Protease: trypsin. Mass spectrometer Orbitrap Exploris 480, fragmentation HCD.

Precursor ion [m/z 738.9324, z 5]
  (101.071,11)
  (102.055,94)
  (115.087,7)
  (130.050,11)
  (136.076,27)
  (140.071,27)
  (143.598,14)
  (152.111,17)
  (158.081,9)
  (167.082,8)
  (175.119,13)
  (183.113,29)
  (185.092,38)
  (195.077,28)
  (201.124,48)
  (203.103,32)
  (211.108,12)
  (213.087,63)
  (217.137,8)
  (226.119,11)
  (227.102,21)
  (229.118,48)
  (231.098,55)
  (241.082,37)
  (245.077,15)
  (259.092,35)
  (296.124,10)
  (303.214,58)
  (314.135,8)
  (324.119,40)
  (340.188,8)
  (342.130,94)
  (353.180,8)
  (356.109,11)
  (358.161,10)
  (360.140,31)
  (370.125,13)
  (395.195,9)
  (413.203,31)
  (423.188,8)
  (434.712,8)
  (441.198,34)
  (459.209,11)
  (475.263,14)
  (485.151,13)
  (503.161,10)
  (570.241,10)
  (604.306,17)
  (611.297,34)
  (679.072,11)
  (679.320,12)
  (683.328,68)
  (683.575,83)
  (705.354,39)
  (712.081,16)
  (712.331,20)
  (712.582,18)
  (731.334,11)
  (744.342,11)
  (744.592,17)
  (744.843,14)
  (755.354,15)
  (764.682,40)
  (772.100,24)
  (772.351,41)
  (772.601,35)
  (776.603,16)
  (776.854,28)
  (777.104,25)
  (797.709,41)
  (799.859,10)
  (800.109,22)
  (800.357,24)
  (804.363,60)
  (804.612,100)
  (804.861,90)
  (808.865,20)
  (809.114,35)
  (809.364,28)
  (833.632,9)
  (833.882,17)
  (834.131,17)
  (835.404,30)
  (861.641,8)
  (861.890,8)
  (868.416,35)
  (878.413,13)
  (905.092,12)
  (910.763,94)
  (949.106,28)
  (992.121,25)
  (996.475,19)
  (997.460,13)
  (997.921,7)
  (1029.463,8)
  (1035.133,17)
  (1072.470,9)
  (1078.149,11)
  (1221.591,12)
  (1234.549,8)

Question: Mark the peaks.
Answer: y1 at 175.119 | y2 at 303.214 | y2++ at 152.111 | y4 at 475.263 | y5 at 604.306 | y6 at 705.354 | y6++ at 353.180 | y7 at 868.416 | y7++ at 434.712 | y8 at 996.475 | y10 at 1221.591 | y10++ at 611.297 | y18+++ at 764.682 | y19+++ at 797.709 | y20+++ at 835.404 | y21+++ at 878.413 | y22+++ at 910.763 | y23+++ at 949.106 | y24+++ at 992.121 | y25+++ at 1035.133 | y26+++ at 1078.149 | b2 at 231.098 | b3 at 360.140 | b4 at 459.209 | y2-NH3++ at 143.598 | b2-H2O at 213.087 | b3-H2O at 342.130 | b4-H2O at 441.198 | b5-H2O at 570.241 | a1 at 102.055 | a2 at 203.103 | internal VT-H2O at 183.113 | internal VT at 201.124 | internal EV-H2O at 211.108 | internal QP at 226.119 | internal PE at 227.102 | internal EV at 229.118 | internal EE-H2O at 241.082 | internal ED at 245.077 | internal EE at 259.092 | internal PEL at 340.188 | internal EVE at 358.161 | internal EEED at 503.161 | immonium Q at 101.071 | immonium Y at 136.076

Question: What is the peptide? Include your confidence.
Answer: ETEVEEEDPELVTC[Carbamidomethyl]KHQC[Carbamidomethyl]QQPQQYTEGDKR
Estimated confidence: 0.99

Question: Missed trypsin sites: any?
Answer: Total missed: 2 (after K15 and K29).